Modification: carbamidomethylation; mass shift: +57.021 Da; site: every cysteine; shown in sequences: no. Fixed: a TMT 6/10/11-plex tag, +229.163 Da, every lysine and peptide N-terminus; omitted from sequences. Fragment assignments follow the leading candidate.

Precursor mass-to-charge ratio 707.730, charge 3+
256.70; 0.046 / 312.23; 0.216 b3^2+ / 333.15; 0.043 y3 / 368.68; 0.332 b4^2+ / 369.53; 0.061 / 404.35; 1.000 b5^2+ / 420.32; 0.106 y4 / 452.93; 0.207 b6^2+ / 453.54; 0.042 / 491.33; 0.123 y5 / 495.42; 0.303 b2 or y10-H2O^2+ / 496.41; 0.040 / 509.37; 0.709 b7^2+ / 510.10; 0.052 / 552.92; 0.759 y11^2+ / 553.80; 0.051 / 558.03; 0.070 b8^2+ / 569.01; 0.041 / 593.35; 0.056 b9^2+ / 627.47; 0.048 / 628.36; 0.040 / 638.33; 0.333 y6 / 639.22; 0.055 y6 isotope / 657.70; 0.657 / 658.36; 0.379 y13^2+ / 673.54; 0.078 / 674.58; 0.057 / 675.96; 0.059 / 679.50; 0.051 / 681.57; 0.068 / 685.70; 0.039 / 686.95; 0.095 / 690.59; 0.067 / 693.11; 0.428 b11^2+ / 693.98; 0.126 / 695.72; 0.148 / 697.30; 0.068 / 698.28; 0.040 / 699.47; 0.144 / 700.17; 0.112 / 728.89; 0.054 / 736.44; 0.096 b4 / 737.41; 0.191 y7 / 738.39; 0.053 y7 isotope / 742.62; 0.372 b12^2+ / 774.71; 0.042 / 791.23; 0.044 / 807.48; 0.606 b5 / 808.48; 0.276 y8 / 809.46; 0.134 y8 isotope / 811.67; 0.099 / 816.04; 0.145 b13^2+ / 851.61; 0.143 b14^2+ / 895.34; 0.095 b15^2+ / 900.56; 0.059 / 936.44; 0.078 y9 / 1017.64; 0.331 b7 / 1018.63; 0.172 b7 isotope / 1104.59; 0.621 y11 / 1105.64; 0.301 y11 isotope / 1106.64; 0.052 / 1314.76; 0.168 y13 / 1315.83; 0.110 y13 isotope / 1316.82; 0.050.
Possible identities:
  QHQLAPLPAQAVFASGTR (confidence 99%)
Modifications: only the fixed ones; Protein match: Piezo-type mechanosensitive ion channel component 1 (PIEZO1, Q92508); Position in protein: 955-972; Measured neutral mass: 2120.168 Da; Stretches of unproven order: Q1-Q3, G16-R18

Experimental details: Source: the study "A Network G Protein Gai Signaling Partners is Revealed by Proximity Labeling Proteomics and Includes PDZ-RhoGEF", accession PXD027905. Organism(s): Homo sapiens. Digestion was done with trypsin. Spectra were recorded on Orbitrap Fusion using CID fragmentation. Low-resolution MS/MS; allow 0.5 m/z on fragment masses.